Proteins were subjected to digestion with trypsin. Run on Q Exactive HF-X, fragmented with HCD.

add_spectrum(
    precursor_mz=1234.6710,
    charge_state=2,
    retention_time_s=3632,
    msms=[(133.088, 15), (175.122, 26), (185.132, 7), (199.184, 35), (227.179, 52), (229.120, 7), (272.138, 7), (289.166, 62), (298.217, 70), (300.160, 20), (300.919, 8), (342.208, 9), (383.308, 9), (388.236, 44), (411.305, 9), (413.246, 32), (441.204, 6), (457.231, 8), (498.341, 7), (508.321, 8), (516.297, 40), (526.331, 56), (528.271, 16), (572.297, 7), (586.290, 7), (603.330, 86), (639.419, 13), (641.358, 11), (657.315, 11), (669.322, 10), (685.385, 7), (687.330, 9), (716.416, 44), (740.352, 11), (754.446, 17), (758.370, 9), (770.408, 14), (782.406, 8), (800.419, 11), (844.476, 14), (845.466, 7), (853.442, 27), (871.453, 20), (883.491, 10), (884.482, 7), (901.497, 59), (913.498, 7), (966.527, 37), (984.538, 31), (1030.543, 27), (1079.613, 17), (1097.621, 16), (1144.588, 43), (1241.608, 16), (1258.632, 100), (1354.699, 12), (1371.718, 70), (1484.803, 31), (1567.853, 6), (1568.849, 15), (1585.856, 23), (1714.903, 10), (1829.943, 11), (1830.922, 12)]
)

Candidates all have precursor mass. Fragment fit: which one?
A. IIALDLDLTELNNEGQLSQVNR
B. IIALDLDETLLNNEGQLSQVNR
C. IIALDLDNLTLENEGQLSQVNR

B: IIALDLDETLLNNEGQLSQVNR.

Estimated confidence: near certain
Peak identities: 175.12: y1, 289.17: y2, 388.24: y3, 516.30: y4, 603.33: y5, 716.42: y6, 844.48: y7, 901.50: y8, 1030.54: y9, 1144.59: y10, 1258.63: y11, 1371.72: y12, 1484.80: y13, 1585.86: y14, 1714.90: y15, 227.18: b2, 298.22: b3, 411.31: b4, 526.33: b5, 639.42: b6, 754.45: b7, 883.49: b8, 984.54: b9, 1097.62: b10, 1567.85: b14, 272.14: y2-NH3, 1241.61: y11-NH3, 1354.70: y12-NH3, 508.32: b5-H2O, 966.53: b9-H2O, 1079.61: b10-H2O, 199.18: a2, 383.31: a4, 185.13: int IA, 229.12: int LD, 300.16: int ALD, 342.21: int LDL, 413.25: int IALD